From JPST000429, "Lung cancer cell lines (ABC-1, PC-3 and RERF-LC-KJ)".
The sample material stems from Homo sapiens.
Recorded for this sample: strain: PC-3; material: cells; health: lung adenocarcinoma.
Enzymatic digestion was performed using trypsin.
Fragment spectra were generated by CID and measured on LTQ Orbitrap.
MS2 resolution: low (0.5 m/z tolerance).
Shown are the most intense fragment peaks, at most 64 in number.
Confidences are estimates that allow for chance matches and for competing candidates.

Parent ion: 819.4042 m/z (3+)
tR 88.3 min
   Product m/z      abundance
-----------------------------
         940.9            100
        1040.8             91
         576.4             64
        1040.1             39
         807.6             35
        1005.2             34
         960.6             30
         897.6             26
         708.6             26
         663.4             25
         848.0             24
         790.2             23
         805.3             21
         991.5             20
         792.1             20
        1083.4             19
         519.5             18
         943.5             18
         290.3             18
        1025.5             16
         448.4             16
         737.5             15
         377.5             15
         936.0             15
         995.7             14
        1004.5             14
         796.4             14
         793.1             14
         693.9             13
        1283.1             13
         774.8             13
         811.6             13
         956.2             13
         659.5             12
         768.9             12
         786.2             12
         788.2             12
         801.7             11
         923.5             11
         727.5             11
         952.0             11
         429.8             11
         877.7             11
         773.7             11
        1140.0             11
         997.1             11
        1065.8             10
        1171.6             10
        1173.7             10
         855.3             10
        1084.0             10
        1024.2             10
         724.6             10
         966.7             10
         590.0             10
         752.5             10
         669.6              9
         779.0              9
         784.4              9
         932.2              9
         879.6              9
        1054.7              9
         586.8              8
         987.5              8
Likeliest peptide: VASTEN[Deamidated]GIIFGNIVYDVSGAASDR (80%); VASTENGIIFGN[Deamidated]IVYDVSGAASDR (5%)
Organism: Homo sapiens; Measured neutral mass: 2455.191 Da
What each peak is under the best match: {"940.9": "b18++", "1040.8": "b21++ or y10", "576.4": "y6", "1005.2": "b20++", "960.6": "b19-H2O++", "897.6": "b17++", "663.4": "y7", "848.0": "b16++", "519.5": "y5", "290.3": "y2", "448.4": "y4", "377.5": "y3", "659.5": "b13++", "786.2": "y15++", "877.7": "y9", "773.7": "b8", "932.2": "b18-H2O++"}